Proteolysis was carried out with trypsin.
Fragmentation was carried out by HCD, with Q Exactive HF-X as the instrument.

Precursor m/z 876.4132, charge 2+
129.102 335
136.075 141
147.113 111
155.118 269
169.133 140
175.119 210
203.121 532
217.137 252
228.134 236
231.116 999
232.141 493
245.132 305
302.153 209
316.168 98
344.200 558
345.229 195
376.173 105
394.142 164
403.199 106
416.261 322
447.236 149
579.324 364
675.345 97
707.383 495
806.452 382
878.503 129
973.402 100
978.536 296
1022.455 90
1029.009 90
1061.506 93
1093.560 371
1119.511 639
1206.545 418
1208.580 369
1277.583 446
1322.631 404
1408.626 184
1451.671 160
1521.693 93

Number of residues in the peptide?
15 residues long.

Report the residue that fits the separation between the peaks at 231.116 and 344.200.
The gap equals 113.084 and corresponds to leucine or isoleucine (L/I), which has a residue mass of 113.084.

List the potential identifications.
VMLMASPSMEDLYHK - 99%

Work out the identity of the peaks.
b2 231.12; y9 1119.51; b3 344.20; a2 203.12; y11 1277.58; y10 1206.55; y1-H2O 129.10; y12 1408.63; y3 447.24; Imm-Y 136.08; y1 147.11; int LMAS 403.20; int MLM 376.17; int LMA 316.17; y5 675.35; y13 1521.69; y8 1022.46

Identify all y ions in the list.
y1, y3, y5, y8, y9, y10, y11, y12 and y13.

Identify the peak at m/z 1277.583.
What appears at m/z 1277.583 is y11, namely the last 11 residues (ASPSMEDLYHK), charge 1+.